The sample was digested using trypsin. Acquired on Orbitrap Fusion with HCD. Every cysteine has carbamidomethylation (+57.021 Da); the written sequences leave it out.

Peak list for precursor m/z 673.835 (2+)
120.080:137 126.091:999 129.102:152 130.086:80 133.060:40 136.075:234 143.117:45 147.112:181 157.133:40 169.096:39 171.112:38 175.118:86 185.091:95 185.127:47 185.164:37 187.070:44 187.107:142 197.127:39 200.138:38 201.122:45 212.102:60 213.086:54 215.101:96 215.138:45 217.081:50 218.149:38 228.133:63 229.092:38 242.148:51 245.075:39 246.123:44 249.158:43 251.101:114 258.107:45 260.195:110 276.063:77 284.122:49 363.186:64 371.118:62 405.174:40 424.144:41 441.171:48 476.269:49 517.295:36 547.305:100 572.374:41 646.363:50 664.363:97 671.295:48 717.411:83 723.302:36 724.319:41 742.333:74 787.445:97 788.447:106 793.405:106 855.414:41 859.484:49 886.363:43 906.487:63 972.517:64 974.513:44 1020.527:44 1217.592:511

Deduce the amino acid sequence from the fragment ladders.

Precursor: m/z 673.835; charge: 2+; neutral mass: 1345.655 Da.

Take water plus a proton (19.018) as the start and read the y series from the C-terminus:
y1 147.112: +128.094 = K
y2 260.195: +113.083 = L/I
y4 517.295: +257.100 = a gap consistent with A + W, or C(+57.02) + P, or E + Q
y5 664.363: +147.068 = F
y6 793.405: +129.042 = E
y7 906.487: +113.082 = L/I
y8 1020.527: +114.040 = N
Step from the last y ion to MH+: 326.14 = a gap consistent with Y + Y

b ladder as read from the N-terminus, with a proton (1.007) as the base:
b2 213.086: +212.079 = a gap consistent with D + P
b4 441.171: +228.085 = a gap consistent with M + P, or N + N

b 213.086 plus y 1020.527 differs from the neutral mass plus two protons by 114.06 = N

Partial sequence: [212.079 Da]NNLEF[257.100 Da]LK. Leu and Ile weigh the same, so both are written L.

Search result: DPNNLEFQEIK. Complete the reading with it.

- DP: calculated 212.080, observed 212.079
- QE: calculated 257.101, observed 257.100
Whole peptide: calculated 1345.651 Da, measured 1345.655.

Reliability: very strong
Assigned peaks: imm. F = 120.080 | y(1)-H2O = 129.102 | y(1)-NH3 = 130.086 | y(1) = 147.112 | a(2) = 185.091 | b(2) = 213.086 | y(2) = 260.195 | internal EFQ = 405.174 | b(4)-NH3 = 424.144 | b(4) = 441.171 | y(4) = 517.295 | y(5) = 664.363 | y(6) = 793.405 | y(7) = 906.487 | y(8) = 1020.527